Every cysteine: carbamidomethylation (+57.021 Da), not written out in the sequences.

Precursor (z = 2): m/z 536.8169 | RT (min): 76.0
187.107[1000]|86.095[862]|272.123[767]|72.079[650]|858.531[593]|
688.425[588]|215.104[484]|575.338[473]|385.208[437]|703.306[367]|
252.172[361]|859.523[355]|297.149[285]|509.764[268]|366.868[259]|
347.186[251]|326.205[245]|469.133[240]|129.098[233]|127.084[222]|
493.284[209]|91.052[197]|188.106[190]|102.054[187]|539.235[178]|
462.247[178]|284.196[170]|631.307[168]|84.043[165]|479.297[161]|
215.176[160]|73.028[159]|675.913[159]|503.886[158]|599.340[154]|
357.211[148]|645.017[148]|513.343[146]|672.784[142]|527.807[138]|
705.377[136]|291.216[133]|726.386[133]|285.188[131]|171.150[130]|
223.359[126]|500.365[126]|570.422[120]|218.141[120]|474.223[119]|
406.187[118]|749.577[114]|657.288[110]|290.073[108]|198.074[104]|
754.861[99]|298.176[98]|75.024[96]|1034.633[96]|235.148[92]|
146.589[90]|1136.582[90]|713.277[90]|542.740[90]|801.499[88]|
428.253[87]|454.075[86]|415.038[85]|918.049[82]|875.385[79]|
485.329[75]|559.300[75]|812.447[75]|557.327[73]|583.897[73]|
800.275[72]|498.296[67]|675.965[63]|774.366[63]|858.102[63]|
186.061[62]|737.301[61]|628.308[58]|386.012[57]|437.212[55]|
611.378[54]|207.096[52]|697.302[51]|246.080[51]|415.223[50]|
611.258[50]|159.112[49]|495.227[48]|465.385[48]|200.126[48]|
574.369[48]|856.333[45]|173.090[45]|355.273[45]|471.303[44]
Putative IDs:
#1 DVGLLLDSLK (99%)
Elemental formula: C48H85N11O16 | Theoretical neutral mass: 1071.6176 Da | Mass error: +1.6 ppm | Intensity explained: 40% | Backbone bonds with an ion: 6 of 9 | Source protein: Lipase (L484_017615, W9S8G4) | Protein positions: 362-371
Fragment ions: 462.247 -> y4+, 575.338 -> y5+, 688.425 -> y6+, 801.499 -> y7+, 858.531 -> y8+, 479.297 -> y9++, 215.104 -> b2+, 272.123 -> b3+, 385.208 -> b4+, 498.296 -> b5+, 611.378 -> b6+, 557.327 -> y5-H2O+, 187.107 -> a2+, 357.211 -> a4+, 527.807 -> p-H2O++, 284.196 -> internal-GLL, 72.079 -> Imm-V, 86.095 -> Imm-L/I

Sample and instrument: Organism(s): Morus alba. Sample details: material: suspension culture cells; extract: total protein, phenol extraction, tryptic digest; treatment: control (unelicited); time: 72 h. Protease: trypsin. Instrument used: 6550 iFunnel Q-TOF LC/MS. Fragmentation used: CID.